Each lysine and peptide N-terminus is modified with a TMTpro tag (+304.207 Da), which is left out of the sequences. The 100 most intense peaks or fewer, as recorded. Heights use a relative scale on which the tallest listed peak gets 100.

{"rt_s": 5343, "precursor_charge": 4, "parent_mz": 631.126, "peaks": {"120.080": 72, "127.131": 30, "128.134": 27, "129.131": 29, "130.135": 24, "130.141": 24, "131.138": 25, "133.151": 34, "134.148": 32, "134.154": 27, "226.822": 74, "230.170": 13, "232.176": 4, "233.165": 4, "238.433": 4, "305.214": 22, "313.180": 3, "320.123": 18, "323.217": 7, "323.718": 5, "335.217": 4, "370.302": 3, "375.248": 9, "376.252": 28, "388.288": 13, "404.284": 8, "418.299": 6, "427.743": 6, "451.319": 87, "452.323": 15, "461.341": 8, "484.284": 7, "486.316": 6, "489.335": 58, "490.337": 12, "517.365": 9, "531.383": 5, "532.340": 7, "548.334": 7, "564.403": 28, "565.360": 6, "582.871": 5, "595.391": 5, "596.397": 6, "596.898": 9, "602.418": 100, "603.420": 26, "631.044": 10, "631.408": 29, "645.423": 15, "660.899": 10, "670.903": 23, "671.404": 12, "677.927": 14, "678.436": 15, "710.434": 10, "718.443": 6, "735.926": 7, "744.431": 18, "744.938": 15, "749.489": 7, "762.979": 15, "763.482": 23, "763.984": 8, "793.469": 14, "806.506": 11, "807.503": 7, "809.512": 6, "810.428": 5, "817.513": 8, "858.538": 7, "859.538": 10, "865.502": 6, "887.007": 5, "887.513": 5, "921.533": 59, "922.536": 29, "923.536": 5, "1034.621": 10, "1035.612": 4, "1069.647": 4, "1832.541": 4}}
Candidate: AILFGDLFDKDNLK
Certainty: near certain
Alternative assignments: -
Mods: only the fixed ones
Formula: C99[13C]21H192N20[15N]6O31
Calculated monoisotopic mass: 2520.4773 Da
Intensity explained: 70%
Bonds covered: 12 of 13
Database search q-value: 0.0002
From protein: Adenylosuccinate synthetase (purA, Q6MN06)
Residues: 146-159
Protein's organism: Bdellovibrio bacteriovorus
Interpreted peaks:
120.080	F immonium
127.131	reporter
128.134	reporter
129.131	reporter
130.135	reporter
130.141	reporter
131.138	reporter
133.151	reporter
134.148	reporter
134.154	reporter
305.214	tag ion
320.123	int. FGD
376.252	b1
451.319	y1
452.323	y1 isotope
461.341	a2
489.335	b2
490.337	b2 isotope
548.334	int. DK
564.403	y2
602.418	b3
603.420	b3 isotope
670.903	y6^2+
671.404	y6^2+ isotope
678.436	y3
735.926	y7-17^2+
744.431	y7^2+
744.938	y7^2+ isotope
749.489	b4
793.469	y4
806.506	b5
807.503	b5 isotope
810.428	int. FDKD
887.007	y10^2+
887.513	y10^2+ isotope
921.533	b6
922.536	b6 isotope
923.536	b6 2nd isotope
1034.621	b7

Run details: The analysed material came from Bdellovibrio bacteriovorus HD100. Conditions of this sample: strain: HD100 and K-12 MG1655; material: cell pellet; genotype: wild type; medium: Ca/HEPES buffer. Peptides were generated by digestion with trypsin. Acquisition instrument: Orbitrap Fusion Lumos.